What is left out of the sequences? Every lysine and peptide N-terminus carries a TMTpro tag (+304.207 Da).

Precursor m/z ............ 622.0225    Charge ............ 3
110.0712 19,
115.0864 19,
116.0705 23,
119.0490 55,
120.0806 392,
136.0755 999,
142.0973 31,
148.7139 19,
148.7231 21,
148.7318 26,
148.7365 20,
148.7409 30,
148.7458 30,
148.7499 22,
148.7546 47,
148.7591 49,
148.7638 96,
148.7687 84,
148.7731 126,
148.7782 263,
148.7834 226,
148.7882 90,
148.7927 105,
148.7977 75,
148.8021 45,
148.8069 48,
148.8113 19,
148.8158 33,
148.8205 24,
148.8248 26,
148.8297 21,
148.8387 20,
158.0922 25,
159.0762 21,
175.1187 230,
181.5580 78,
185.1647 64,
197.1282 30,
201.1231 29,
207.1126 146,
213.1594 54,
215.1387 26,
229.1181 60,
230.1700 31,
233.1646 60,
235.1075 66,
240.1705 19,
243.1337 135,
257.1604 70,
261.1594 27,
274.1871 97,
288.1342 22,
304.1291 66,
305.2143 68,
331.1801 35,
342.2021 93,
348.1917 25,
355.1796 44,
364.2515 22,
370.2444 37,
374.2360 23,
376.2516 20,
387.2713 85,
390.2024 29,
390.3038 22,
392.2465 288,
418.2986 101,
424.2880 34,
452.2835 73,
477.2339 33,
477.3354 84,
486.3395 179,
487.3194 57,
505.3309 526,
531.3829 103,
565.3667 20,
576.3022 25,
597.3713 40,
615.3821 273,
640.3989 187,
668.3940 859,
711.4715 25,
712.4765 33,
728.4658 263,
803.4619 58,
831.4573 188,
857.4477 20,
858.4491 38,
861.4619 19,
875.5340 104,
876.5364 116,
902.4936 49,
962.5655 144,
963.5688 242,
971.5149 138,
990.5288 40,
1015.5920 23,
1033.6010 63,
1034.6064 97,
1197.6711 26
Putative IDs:
  SLYYASFLEVLVR (almost certain, 99%)
Mods: only the fixed ones
Precursor error: -0.5 ppm
Bond coverage: 12 of 12
Species: Homo sapiens
Residues the ladder does not order: none
Fragment annotation: y1 at 175.1187, y2 at 274.1871, y3 at 387.2713, y4 at 486.3395, y5 at 615.3821, y6 at 728.4658, y7 at 875.5340, y8 at 962.5655, y9 at 1033.6010, b1 at 392.2465, b2 at 505.3309, b3 at 668.3940, b4 at 831.4573, b5 at 902.4936, y1-NH3 at 158.0922, y2-NH3 at 257.1604, y3-NH3 at 370.2444, y5-H2O at 597.3713, y9-H2O at 1015.5920, b2-H2O at 487.3194, b6-H2O at 971.5149, a1 at 364.2515, a2 at 477.3354, a3 at 640.3989, a4 at 803.4619, int(AS) at 159.0762, int(VL-CO) at 185.1647, int(EV-CO) at 201.1231, int(YA-CO) at 207.1126, int(VL) at 213.1594, int(LE-CO) at 215.1387, int(EV) at 229.1181, int(FL-CO) at 233.1646, int(YA) at 235.1075, int(LE) at 243.1337, int(FL) at 261.1594, int(LEV) at 342.2021, int(SFL) at 348.1917, int(FLE) at 390.2024, int(SFLE) at 477.2339, F immonium at 120.0806, Y immonium at 136.0755, cleaved tag at 305.2143, y7 13C at 876.5364

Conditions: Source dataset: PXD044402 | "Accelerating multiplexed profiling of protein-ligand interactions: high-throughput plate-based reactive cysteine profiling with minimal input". The sample material stems from Homo sapiens. The study develops a plate-based, low-input, 18-plex TMT reactive cysteine profiling platform and uses it to screen electrophile libraries and covalent drugs for cysteine engagement in native human cell proteomes. Compound-treated lysates are labelled with a desthiobiotin iodoacetamide probe, multiplexed with TMT, enriched on streptavidin and analysed by LC-MS/MS. Experimental condition: strain: HEK293T; material: cell lysate; extract: DBIA-labelled cysteine peptides, streptavidin enrichment. Cleaved with trypsin. Acquired on Orbitrap Eclipse with HCD.